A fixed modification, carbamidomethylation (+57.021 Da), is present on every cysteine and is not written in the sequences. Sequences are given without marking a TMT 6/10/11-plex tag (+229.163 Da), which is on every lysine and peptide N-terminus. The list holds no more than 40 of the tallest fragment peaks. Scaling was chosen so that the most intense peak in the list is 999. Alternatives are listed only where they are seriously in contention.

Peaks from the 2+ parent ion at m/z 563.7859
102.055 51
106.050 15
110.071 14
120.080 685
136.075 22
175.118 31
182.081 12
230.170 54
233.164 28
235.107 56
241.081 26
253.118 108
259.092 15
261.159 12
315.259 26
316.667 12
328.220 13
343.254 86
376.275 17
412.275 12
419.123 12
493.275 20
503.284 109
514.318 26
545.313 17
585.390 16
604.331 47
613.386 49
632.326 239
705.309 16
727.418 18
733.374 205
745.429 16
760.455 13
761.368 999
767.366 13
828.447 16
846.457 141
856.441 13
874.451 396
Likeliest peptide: ICEELFS (prob. 99%)
Molecular formula: C47[13C]4H80N9[15N]O16S
Precursor error: -0.6 ppm
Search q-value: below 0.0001
Organism: Felis catus
Measured neutral mass: 1125.557 Da
Marked peaks:
106.050	y1
253.118	y2
343.254	b1
503.284	b2
632.326	b3
761.368	b4
874.451	b5
235.107	y2-H2O
856.441	b5-H2O
315.259	a1
604.331	a3
733.374	a4
846.457	a5
233.164	internal LF-CO
241.081	internal EE-H2O
259.092	internal EE
261.159	internal LF
419.123	internal CEE
102.055	E immonium
120.080	F immonium
230.170	tag ion

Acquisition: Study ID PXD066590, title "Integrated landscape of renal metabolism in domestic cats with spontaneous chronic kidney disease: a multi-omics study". Derived from Felis catus. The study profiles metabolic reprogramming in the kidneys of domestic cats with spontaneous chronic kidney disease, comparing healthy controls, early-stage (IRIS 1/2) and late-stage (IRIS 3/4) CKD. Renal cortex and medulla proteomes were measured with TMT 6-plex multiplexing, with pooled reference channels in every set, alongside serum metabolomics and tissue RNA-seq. Sample details: material: kidney cortex. Digest: trypsin. What were the spectra measured on? Orbitrap Fusion Lumos.